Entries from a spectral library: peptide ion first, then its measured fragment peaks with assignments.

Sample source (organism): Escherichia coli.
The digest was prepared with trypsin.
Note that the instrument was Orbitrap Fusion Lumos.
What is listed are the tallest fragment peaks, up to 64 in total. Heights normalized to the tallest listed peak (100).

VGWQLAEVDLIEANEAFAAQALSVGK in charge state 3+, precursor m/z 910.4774
178.286 100
204.134 14 y2
229.119 8 int EV
243.134 7 int IE
244.093 13 int NE
244.108 8 int GW
271.140 8 int AAQ
290.150 8 int AFA
303.203 6 y3
315.130 9 int EAN
390.235 20 y4
503.319 12 y5
574.356 9 y6
655.356 9 b6
677.859 7
773.452 23 y8
784.399 10 b7
844.488 18 y9
883.466 11 b8
991.557 17 y10
996.444 9
998.494 17 b9
1062.594 17 y11
1071.566 22
1111.579 16 b10
1224.663 7 b11
P(correct): 99%